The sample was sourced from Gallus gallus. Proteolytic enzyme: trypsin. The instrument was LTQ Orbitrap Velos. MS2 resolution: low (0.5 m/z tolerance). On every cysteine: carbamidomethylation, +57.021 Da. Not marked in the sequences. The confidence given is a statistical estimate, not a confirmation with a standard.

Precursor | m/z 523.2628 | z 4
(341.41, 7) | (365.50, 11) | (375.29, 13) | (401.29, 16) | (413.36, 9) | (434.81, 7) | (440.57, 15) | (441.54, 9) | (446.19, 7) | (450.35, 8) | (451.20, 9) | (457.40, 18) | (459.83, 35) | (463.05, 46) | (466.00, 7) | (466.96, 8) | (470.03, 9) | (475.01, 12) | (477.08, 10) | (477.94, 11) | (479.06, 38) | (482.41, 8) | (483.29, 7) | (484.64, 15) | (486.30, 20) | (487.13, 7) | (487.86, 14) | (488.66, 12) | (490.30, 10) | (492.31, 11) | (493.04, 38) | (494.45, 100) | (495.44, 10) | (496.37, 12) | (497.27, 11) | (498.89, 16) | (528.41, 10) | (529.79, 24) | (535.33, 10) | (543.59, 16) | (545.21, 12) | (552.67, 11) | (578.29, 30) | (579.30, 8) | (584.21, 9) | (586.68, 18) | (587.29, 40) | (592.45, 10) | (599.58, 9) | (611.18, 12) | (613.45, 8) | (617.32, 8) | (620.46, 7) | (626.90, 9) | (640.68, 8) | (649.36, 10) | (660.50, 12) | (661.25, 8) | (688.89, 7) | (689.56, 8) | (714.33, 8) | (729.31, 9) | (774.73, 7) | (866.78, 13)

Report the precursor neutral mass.
2089.022 Da, from (m/z − 1.00728) × 4.

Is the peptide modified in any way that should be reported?
Yes, it bears oxidation on M9.

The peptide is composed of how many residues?
It contains 18 residues.

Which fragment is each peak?
494.45 -> y7 2+, 587.29 -> y9 2+, 660.50 -> y10 2+, 688.89 -> y11 2+, 341.41 -> b3, 714.33 -> b7, 459.83 -> b9 2+ or y11 3+

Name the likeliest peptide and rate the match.
KIVSDGNGM[+15.9949]NAWVAWRNR [high, 99%]

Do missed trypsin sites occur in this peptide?
Yes; the enzyme missed 2, after K1 and R16.